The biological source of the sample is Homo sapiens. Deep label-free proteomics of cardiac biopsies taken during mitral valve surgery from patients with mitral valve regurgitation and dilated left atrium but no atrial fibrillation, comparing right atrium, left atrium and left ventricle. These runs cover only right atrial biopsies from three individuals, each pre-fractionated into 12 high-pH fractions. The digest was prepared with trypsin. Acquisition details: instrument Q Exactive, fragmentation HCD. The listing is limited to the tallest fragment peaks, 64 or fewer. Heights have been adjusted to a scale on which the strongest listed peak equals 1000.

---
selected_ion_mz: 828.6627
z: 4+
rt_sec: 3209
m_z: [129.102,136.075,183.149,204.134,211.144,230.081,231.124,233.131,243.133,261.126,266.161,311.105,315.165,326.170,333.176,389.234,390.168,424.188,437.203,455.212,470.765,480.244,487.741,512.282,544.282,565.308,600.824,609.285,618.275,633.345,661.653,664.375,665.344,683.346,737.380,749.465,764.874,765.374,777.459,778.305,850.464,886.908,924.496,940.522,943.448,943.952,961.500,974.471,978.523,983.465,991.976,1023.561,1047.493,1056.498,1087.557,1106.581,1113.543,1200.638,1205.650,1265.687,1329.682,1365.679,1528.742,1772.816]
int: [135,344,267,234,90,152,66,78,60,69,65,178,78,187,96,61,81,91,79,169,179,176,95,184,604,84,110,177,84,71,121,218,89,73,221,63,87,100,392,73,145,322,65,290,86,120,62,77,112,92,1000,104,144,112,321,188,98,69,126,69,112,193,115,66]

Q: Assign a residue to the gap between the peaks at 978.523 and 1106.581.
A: Between the peaks lies a gap of 128.058, matching glutamine (Q), for which the residue mass is 128.059.

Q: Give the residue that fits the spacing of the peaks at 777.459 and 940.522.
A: Spacing 163.063 -> tyrosine (Y), residue mass 163.063.

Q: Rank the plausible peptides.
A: KHGLEVIYM[Oxidation]IEPIDEYC[Carbamidomethyl]VQQLKEFEGK
Probability: 99%

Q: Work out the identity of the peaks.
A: 129.102 [y1-H2O], 136.075 [imm Y], 183.149 [internal PI-CO], 204.134 [y2], 211.144 [internal PI], 233.131 [internal M[Oxidation]I-CO], 243.133 [internal LE], 261.126 [internal M[Oxidation]I], 266.161 [b2], 311.105 [internal YM[Oxidation]], 315.165 [y3-H2O], 326.170 [internal PID], 333.176 [y3], 389.234 [b7(2+)], 390.168 [internal M[Oxidation]IE], 424.188 [internal IYM[Oxidation]], 455.212 [internal EPID], 470.765 [b8(2+)], 480.244 [y4], 544.282 [b9(2+)], 565.308 [b5], 600.824 [b10(2+)], 609.285 [y5], 618.275 [internal PIDEY], 661.653 [y16(3+)], 664.375 [b6], 665.344 [b11(2+)], 683.346 [y11(2+)], 737.380 [y6], 749.465 [a7], 764.874 [y12(2+)], 765.374 [y12(2+)+i], 777.459 [b7], 778.305 [internal PIDEYC[Carbamidomethyl]], 850.464 [y7], 886.908 [y14(2+)], 940.522 [b8], 943.448 [y15(2+)], 943.952 [y15(2+)+i], 961.500 [y8-NH3], 978.523 [y8], 983.465 [y16-NH3(2+)], 991.976 [y16(2+)], 1023.561 [b9-CH4SO], 1047.493 [y17-H2O(2+)], 1056.498 [y17(2+)], 1087.557 [b9], 1106.581 [y9], 1200.638 [b10], 1205.650 [y10], 1265.687 [b11-CH4SO], 1329.682 [b11], 1365.679 [y11], 1528.742 [y12], 1772.816 [y14]

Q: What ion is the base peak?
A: m/z 991.976 = y16(2+); the last 16 residues (PIDEYCVQQLKEFEGK), charge 2+.

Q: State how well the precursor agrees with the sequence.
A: That is an error of -1.1 ppm, since the calculated m/z is 828.6636.

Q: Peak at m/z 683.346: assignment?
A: The ion at m/z 683.346 is y11(2+), corresponding to the last 11 residues (CVQQLKEFEGK), charge 2+.

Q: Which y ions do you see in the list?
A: y2, y3, y4, y5, y6, y7, y8, y9, y10, y11, y12, y14, y15, y16 and y17.